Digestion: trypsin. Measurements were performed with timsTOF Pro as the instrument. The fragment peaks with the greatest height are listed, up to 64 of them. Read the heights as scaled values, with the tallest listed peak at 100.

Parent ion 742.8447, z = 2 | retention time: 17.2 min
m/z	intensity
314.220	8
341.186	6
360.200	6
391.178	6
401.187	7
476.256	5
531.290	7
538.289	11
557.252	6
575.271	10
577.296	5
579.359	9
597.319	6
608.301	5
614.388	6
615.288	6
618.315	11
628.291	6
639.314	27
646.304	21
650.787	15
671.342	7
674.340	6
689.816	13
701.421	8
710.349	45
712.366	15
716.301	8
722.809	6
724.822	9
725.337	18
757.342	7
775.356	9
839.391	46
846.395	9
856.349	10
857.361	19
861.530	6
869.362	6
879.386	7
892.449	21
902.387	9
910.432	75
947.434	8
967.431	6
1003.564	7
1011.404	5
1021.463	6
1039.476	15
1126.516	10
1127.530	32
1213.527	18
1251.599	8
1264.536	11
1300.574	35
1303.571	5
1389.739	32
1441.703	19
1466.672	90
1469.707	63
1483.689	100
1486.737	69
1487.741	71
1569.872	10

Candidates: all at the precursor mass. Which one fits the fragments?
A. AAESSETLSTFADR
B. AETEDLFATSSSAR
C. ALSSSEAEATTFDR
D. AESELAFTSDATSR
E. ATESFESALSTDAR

C. b and y ions that find a matching peak: 1 for A, 1 for B, 14 for C, 0 for D and 0 for E.

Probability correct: 99%
What each peak is:
b(4)-H2O: 341.186
b(6)-H2O: 557.252
b(6): 575.271
a(7): 618.315
b(7)-H2O: 628.291
y(5): 639.314
b(7): 646.304
y(12)++: 650.787
y(6): 710.349
b(8)-H2O: 757.342
b(8): 775.356
y(7): 839.391
b(9): 846.395
y(8): 910.432
b(10): 947.434
y(9)-H2O: 1021.463
y(9): 1039.476
y(10): 1126.516
y(11): 1213.527
y(12): 1300.574